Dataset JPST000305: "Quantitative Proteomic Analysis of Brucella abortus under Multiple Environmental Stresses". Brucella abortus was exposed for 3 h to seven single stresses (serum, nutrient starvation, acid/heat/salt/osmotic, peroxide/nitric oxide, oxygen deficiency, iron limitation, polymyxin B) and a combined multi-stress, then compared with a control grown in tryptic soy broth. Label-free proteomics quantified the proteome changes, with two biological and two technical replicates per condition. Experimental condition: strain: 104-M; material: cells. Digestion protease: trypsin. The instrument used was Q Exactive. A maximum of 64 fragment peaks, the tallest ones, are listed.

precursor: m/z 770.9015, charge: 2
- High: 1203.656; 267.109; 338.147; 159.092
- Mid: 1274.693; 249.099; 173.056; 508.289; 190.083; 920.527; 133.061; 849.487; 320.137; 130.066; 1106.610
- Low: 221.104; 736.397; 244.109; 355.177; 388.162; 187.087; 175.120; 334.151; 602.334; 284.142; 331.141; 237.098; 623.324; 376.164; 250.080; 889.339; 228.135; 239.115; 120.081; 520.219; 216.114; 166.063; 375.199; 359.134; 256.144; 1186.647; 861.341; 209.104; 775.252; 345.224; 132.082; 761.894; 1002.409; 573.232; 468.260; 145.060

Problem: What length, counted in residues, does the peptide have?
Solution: It has 13 residues.

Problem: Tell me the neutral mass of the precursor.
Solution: The neutral mass is 1539.788 Da, from (m/z − 1.00728) × 2.

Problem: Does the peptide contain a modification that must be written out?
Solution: Modifications to report: none.

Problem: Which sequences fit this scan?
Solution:
  EHAPWALLDYGIR (prob. 0.99)

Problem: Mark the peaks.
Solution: 175.120 is y1 +R; 345.224 is y3 +GI; 508.289 is y4 +Y; 623.324 is y5 +D; 736.397 is y6 +L; 849.487 is y7 +L; 920.527 is y8 +A; 1106.610 is y9 +W; 1203.656 is y10 +P; 602.334 is y10 2+; 1274.693 is y11 +A; 267.109 is b2 +EH; 338.147 is b3 +A; 249.099 is b2-H2O; 320.137 is b3-H2O; 239.115 is a2; 761.894 is p-H2O 2+; 209.104 is internal HA; 256.144 is internal PW-CO; 284.142 is internal PW; 355.177 is internal APW; 468.260 is internal PWAL; 159.092 is immonium W

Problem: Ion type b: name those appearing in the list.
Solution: b2 and b3.